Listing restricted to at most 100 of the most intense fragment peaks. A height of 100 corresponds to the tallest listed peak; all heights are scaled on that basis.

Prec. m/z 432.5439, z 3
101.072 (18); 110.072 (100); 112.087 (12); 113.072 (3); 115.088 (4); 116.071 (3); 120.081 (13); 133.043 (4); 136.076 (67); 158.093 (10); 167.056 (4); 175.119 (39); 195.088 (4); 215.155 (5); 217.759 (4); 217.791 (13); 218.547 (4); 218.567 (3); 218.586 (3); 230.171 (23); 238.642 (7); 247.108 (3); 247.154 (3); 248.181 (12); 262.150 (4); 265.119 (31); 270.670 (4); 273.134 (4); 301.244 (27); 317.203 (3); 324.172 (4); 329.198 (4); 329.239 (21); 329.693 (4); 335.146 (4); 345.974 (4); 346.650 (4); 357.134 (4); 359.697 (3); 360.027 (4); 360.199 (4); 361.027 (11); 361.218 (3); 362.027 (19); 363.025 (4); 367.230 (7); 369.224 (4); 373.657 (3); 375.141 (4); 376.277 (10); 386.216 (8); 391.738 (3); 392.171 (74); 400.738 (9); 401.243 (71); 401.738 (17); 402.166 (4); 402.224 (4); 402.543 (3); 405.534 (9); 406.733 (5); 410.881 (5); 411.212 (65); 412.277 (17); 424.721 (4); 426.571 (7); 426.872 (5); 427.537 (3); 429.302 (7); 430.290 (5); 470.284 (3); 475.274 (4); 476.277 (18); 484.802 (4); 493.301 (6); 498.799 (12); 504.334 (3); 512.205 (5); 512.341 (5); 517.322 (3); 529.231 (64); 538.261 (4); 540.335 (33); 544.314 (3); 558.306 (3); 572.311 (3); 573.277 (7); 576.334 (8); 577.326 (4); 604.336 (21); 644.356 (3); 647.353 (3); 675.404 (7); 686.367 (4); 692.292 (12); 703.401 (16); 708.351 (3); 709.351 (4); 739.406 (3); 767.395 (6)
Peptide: (+229.16)-VM(+15.99)QYHGC(+57.02)R (99%)
Formula: C51[13C]4H87N16[15N]O15S2
Monoisotopic mass: 1294.6114 Da
Mass error: -1.1 ppm
Share of listed intensity explained: 62%
Cleavages seen: 7 of 7
From protein: Exosome complex component 10 (Exosc10, D4A1X2)
Taxon: Rattus norvegicus
Measured neutral mass: 1294.610 Da
Fragment assignments:
- imm(Q), 101.072
- imm(H), 110.072
- imm(R-NH3), 112.087
- imm(C(cam)), 133.043
- imm(Y), 136.076
- y1-NH3, 158.093
- y1, 175.119
- HG internal, 195.088
- tag ion, 230.171
- y4++, 265.119
- a1, 301.244
- b1, 329.239
- y2, 335.146
- y5++, 346.650
- y3-NH3, 375.141
- y3, 392.171
- y6-NH3++, 402.166
- p-CH4SO+++, 411.212
- b2-CH4SO, 412.277
- p-NH3+++, 426.872
- b2, 476.277
- y4-NH3, 512.205
- y4, 529.231
- b3-CH4SO, 540.335
- a3, 576.334
- b3, 604.336
- y5, 692.292
- b4-CH4SO, 703.401
- a4, 739.406
- b4, 767.395

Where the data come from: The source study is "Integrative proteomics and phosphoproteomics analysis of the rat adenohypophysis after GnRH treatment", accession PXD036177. Material from Rattus norvegicus was analysed. Conditions of this sample: material: adenohypophysis; multiplexed conditions: negative control and GnRH (gonadorelin) treated. The proteins had been digested by trypsin. Fragmentation: HCD; instrument: Q Exactive HF.